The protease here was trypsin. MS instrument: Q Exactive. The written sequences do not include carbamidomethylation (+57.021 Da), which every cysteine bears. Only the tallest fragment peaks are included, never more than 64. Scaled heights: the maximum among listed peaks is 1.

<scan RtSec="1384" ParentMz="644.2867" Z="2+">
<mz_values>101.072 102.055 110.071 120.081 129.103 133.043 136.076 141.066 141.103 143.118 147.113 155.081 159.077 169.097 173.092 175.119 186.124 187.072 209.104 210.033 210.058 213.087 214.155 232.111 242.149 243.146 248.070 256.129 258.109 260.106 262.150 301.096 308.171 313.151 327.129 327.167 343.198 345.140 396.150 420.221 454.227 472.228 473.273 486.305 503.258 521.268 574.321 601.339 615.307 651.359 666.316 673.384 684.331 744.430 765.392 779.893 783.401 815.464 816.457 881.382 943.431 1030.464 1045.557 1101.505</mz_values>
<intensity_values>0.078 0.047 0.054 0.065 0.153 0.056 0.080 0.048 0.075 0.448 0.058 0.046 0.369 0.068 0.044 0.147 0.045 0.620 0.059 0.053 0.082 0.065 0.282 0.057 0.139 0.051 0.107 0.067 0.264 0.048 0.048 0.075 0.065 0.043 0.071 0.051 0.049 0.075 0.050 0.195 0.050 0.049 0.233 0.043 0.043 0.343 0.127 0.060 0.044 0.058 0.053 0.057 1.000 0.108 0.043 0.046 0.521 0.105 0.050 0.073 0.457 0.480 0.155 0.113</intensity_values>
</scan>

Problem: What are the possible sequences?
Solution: DAASCVYTGTSR 0.99

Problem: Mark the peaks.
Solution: y(1)+ = 175.119 | y(2)+ = 262.150 | y(4)+ = 420.221 | y(5)+ = 521.268 | y(6)+ = 684.331 | y(7)+ = 783.401 | y(8)+ = 943.431 | y(9)+ = 1030.464 | y(10)+ = 1101.505 | b(2)+ = 187.072 | b(3)+ = 258.109 | b(4)+ = 345.140 | y(5)-H2O+ = 503.258 | y(6)-H2O+ = 666.316 | y(7)-H2O+ = 765.392 | b(4)-H2O+ = 327.129 | a(2)+ = 159.077 | internal-CV-CO = 232.111 | internal-SC = 248.070 | internal-CV = 260.106 | imm(C(cam)) = 133.043 | imm(Y) = 136.076

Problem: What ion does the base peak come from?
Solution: Peak m/z 684.331 -> y(6)+: the last 6 residues (YTGTSR), charge 1+.

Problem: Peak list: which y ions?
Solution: y1, y2, y4, y5, y6, y7, y8, y9 and y10.